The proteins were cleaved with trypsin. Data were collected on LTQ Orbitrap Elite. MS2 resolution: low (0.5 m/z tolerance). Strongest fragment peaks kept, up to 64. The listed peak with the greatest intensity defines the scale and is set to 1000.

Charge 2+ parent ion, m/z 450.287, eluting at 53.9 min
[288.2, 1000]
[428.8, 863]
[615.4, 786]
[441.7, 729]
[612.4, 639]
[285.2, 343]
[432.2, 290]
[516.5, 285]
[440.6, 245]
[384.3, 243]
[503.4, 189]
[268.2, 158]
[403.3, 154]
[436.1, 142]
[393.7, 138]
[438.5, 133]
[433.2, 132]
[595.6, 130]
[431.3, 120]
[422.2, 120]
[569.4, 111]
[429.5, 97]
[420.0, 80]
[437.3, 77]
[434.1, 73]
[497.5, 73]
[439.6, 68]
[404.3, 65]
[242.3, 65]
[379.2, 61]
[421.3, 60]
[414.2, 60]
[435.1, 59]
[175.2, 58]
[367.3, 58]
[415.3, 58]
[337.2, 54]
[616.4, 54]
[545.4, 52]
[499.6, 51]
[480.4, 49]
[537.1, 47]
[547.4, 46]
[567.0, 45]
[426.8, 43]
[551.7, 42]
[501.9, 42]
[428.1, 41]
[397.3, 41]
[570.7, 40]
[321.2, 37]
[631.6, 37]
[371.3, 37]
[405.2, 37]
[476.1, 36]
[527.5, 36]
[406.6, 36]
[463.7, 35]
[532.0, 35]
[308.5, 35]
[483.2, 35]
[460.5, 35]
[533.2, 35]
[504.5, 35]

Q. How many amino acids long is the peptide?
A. 7 residues long.

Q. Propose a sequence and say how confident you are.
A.
1. LK(carb)VLDLR [fairly confident, 85%]

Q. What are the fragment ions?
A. y1+ = 175.2, b2-NH3+ = 268.2, b2+ = 285.2, y2+ = 288.2, b3-NH3+ = 367.3, b3+ = 384.3, y6++ = 393.7, y3+ = 403.3, prec-H2O++ = 441.7, b4-NH3+ = 480.4, b4+ = 497.5, b5+ = 612.4, y5+ = 615.4, y5+ isotope = 616.4

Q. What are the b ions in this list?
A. b2, b3, b4 and b5.

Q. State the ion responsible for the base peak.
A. m/z 288.2 is assigned as y2+, that is, the last 2 residues (LR), charge 1+.

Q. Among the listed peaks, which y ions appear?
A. y1, y2, y3, y5 and y6.

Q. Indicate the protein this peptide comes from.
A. Troponin I, slow skeletal muscle (Tnni1, Q9WUZ5), residues 99 to 105 (other genes whose proteins hold it: 2).